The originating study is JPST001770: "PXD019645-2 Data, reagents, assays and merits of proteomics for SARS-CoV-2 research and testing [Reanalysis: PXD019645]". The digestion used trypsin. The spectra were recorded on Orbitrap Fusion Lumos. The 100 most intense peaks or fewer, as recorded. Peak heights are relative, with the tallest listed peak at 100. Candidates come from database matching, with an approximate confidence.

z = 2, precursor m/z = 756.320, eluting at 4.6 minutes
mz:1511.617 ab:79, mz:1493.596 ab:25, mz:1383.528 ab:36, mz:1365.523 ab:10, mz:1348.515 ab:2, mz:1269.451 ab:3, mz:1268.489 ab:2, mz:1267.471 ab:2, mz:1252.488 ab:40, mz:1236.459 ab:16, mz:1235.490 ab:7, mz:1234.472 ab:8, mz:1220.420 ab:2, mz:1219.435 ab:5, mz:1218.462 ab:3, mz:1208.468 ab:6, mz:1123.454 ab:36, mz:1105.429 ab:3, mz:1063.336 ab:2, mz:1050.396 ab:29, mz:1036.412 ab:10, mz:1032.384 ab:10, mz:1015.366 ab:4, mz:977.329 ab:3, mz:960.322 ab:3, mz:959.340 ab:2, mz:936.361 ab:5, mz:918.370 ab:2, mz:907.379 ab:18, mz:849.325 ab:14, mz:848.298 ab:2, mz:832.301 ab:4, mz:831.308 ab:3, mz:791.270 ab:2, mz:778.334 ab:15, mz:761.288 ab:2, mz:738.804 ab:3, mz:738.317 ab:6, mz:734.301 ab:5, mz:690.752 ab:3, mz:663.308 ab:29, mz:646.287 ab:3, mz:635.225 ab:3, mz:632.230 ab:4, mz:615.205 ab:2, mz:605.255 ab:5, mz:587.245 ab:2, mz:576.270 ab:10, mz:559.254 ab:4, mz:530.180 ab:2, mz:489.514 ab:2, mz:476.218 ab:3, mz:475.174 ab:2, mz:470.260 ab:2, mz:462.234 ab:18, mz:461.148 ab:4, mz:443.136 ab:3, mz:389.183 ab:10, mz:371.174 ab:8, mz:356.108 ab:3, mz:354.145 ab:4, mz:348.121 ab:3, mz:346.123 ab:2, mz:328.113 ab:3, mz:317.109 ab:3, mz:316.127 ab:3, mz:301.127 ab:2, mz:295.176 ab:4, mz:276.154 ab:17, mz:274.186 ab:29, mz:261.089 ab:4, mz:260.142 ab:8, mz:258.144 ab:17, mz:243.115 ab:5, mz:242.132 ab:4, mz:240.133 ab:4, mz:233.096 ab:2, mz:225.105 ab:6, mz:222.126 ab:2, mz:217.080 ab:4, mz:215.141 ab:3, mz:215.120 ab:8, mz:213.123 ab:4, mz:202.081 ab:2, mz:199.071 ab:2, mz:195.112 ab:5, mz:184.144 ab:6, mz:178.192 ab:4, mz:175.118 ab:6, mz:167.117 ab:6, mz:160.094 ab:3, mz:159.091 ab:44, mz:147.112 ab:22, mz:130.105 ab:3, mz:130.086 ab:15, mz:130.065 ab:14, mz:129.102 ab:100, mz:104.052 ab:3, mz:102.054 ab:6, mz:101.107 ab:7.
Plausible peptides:
* KMESEEDSNWEK	0.99
Chemical formula: C62H94N16O26S | Theoretical neutral mass: 1510.6246 Da | Intensity explained: 78% | Backbone bonds with an ion: 11 of 11 | Observed mass: 1510.625 Da | Order not fixed by the main ion series: none
Annotation: 129.10 [y1-18], 1511.62 [prec], 159.09 [W immonium], 1252.49 [y10], 1383.53 [y11], 1123.45 [y9], 663.31 [y5], 1050.40 [b9], 147.11 [y1], 462.23 [y3], 907.38 [y7], 258.14 [y2-18], 276.15 [y2], 1236.46 [b10], 778.33 [y6], 130.09 [y1-17], 849.33 [b7], 1036.41 [y8], 576.27 [y4], 1032.38 [b9-18], 1365.52 [b11], 389.18 [b3], 371.17 [b3-18], 260.14 [b2], 1234.47 [y10-18], 101.11 [a1], 102.05 [E immonium], 936.36 [b8], 734.30 [b6], 605.26 [b5], 243.12 [b2-17], 1219.44 [b10-17], 832.30 [b7-17], 242.13 [b2-18], 217.08 [internal ES], 461.15 [internal SEED], 261.09 [internal ME], 559.25 [y4-17], 476.22 [b4], 104.05 [M immonium], 316.13 [internal WE], 130.11 [y1-18+i], 1218.46 [b10-18], 831.31 [b7-18], 348.12 [internal MES], 328.11 [internal ESE-18], 646.29 [y5-17], 1105.43 [y9-18], 160.09 [W immonium+i], 317.11 [internal DSN], 1348.52 [b11-17], 233.10 [internal ME-28], 346.12 [internal ESE], 202.08 [internal SN], 587.25 [b5-18], 301.13 [internal NW], 199.07 [internal ES-18]